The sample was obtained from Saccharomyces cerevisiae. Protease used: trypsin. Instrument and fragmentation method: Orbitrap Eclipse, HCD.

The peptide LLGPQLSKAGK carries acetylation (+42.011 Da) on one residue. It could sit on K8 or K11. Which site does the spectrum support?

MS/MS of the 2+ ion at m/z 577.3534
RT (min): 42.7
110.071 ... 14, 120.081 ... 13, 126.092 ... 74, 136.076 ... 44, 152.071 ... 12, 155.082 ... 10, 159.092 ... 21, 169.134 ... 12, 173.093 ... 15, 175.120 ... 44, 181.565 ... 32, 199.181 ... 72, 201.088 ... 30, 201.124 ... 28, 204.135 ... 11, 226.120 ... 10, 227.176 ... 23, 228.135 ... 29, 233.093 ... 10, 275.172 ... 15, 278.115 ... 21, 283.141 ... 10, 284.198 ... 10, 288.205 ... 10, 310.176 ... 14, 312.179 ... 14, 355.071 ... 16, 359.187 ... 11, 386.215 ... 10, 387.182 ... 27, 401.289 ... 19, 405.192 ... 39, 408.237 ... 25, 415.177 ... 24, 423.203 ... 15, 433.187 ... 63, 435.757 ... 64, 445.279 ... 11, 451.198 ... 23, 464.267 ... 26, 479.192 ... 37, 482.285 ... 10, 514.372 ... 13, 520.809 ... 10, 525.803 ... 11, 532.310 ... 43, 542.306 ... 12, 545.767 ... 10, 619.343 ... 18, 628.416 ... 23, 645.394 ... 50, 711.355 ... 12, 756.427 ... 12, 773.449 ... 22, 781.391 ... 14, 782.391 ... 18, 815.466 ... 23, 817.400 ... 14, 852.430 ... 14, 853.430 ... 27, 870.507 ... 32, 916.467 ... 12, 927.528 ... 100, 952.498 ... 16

The site turns out to be K8: LLGPQLSK[Acetyl]AGK. K8 accounts for y(2) at 204.135 and y(3) at 275.172, which K11 cannot do.

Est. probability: 98%
Assignments: {"y(2) +GK": 204.135, "y(3) +A": 275.172, "y(4) +K[Acetyl]": 445.279, "y(5) +S": 532.310, "y(6) +L": 645.394, "y(7) +Q": 773.449, "y(8) +P": 870.507, "y(8)(2+)": 435.757, "y(9) +G": 927.528, "y(9)(2+)": 464.267, "y(10)(2+) +L": 520.809, "b(2) +LL": 227.176, "b(3) +G": 284.198, "y(7)-NH3": 756.427, "a(2)": 199.181, "GPQ internal": 283.141, "imm K(ac)-NH3": 126.092}